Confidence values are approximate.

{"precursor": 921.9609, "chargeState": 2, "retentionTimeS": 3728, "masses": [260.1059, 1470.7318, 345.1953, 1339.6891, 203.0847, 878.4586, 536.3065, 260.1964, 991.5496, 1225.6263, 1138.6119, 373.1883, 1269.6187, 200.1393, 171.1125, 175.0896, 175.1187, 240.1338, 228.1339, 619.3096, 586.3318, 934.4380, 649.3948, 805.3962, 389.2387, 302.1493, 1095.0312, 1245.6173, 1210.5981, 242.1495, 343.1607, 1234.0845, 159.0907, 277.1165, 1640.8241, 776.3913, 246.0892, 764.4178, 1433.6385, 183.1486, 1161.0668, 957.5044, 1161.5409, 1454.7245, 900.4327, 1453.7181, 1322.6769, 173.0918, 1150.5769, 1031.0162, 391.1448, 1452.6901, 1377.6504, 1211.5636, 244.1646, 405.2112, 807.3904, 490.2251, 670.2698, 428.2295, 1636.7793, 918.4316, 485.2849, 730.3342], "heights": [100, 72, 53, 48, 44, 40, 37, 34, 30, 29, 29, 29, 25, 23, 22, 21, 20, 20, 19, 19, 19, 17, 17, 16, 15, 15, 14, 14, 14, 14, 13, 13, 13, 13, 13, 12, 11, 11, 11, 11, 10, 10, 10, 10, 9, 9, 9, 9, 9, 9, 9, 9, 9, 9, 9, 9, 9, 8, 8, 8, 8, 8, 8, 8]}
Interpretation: AMGIMNSFINDIFEKL, 99%
PTMs: none | Elemental formula: C83H131N19O24S2 | Explained intensity: 59% | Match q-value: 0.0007 | Precursor neutral mass: 1841.907 Da | Peptide ends: one end was not made by the enzyme
Interpreted peaks: 171.1125 (internal-GI), 175.0896 (a2), 200.1393 (internal-IN-CO), 203.0847 (b2), 228.1339 (internal-IN), 246.0892 (internal-MN), 260.1059 (b3), 260.1964 (y2), 277.1165 (internal-FE), 343.1607 (internal-IND), 345.1953 (a4), 373.1883 (b4), 389.2387 (y3), 405.2112 (internal-FEK), 490.2251 (internal-FIND), 536.3065 (y4), 649.3948 (y5), 764.4178 (y6), 878.4586 (y7), 991.5496 (y8), 1138.6119 (y9), 1339.6891 (y11), 1470.7318 (y12), 1640.8241 (y14)

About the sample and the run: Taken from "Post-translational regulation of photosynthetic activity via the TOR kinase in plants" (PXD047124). The sample was prepared from Nicotiana benthamiana. Sample conditions: material: leaf; treatment: AZD-8055 (TOR inhibitor); dose: 10 µM. Digestion of the proteins employed trypsin. Fragmentation by HCD; spectra measured on Q Exactive.